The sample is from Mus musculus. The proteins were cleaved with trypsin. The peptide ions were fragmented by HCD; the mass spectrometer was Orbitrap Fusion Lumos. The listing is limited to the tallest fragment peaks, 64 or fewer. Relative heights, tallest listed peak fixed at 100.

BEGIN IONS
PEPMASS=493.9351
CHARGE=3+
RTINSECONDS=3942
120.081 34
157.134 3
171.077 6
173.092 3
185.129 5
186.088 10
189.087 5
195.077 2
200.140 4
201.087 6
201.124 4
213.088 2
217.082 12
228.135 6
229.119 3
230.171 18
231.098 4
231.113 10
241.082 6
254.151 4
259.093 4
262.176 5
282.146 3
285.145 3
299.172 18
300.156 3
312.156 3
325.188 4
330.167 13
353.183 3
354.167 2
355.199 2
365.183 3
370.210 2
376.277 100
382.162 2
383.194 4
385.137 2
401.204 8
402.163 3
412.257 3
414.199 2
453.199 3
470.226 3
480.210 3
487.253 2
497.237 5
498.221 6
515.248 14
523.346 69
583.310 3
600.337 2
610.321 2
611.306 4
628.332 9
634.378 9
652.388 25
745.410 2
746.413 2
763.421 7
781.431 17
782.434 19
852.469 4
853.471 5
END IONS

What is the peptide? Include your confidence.
* TDIANLAEEFK(tmt) [99%]

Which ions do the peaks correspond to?
| m/z | ion |
|---|---|
| 120.081 | F immonium |
| 157.134 | int IA-CO |
| 173.092 | int AE-CO |
| 185.129 | int IA |
| 186.088 | int AN |
| 189.087 | a2 |
| 200.140 | int NL-CO |
| 201.087 | int AE |
| 201.124 | int DI-CO |
| 217.082 | b2 |
| 228.135 | int NL |
| 229.119 | int DI |
| 230.171 | cleaved tag |
| 231.098 | int EE-CO |
| 241.082 | int EE-H2O |
| 259.093 | int EE |
| 262.176 | y2^2+ |
| 299.172 | int IAN |
| 300.156 | int DIA |
| 312.156 | b3-H2O |
| 330.167 | b3 |
| 370.210 | int ANLA |
| 376.277 | y1 |
| 383.194 | b4-H2O |
| 401.204 | b4 |
| 412.257 | int IANL |
| 414.199 | int DIAN |
| 487.253 | a5 |
| 497.237 | b5-H2O |
| 498.221 | b5-NH3 |
| 515.248 | b5 |
| 523.346 | y2 |
| 600.337 | a6 |
| 610.321 | b6-H2O |
| 611.306 | b6-NH3 |
| 628.332 | b6 |
| 634.378 | y3-H2O |
| 652.388 | y3 |
| 763.421 | y4-H2O |
| 781.431 | y4 |
| 852.469 | y5 |

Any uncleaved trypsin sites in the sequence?
No missed sites.

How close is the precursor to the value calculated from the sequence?
The theoretical m/z is 493.9346, which gives an error of +1.0 ppm.